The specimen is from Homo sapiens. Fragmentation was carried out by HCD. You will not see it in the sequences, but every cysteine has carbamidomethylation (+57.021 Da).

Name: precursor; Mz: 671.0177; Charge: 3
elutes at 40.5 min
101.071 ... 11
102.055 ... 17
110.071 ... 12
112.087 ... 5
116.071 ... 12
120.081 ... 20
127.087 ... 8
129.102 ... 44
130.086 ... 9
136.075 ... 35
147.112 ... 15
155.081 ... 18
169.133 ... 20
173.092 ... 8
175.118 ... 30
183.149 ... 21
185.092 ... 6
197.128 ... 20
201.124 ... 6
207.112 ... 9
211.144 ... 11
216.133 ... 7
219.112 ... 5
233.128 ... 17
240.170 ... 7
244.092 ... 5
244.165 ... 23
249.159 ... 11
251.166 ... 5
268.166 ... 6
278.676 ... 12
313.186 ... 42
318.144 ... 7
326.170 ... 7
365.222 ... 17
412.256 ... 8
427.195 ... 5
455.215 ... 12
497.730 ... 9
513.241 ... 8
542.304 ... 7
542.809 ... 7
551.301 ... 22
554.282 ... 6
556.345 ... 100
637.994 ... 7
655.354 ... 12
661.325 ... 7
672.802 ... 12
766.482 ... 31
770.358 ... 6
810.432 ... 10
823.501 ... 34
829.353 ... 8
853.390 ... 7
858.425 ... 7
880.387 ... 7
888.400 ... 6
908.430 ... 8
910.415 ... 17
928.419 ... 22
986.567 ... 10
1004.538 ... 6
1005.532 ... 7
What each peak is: y1 +K = 147.112, y2 +P = 244.165, y5 +PSK = 556.345, y5++ = 278.676, y7 +PI = 766.482, y8 +G = 823.501, y8++ = 412.256, y9 +Y = 986.567, y16++ = 858.425, y18+++ +PV = 637.994, b2 +VP = 197.128, b5 +VEE = 554.282, b7 +SE = 770.358, b9 +TG = 928.419, y1-H2O = 129.102, y1-NH3 = 130.086, b8-H2O = 853.390, b9-H2O = 910.415, a2 = 169.133, internal GP-CO = 127.087, internal GP = 155.081, internal PI-CO = 183.149, internal PS = 185.092, internal PI = 211.144, internal SK = 216.133, internal GPI = 268.166, internal PSK = 313.186, internal GPY = 318.144, internal PVE = 326.170, internal PVEE = 455.215, E immonium = 102.055, Y immonium = 136.075
Candidate: VPVEESETGPYGPIPSKPK
Conf.: confident, 99%
PTMs: none
Chemical formula: C91H143N21O30
Monoisotopic mass: 2010.0310 Da
Intensity explained: 65%
Bond coverage: 12 of 18
Precursor neutral mass: 2010.031 Da
Residues whose order the peaks leave open: S6-E7, T8-G9, P13-I14, P15-K17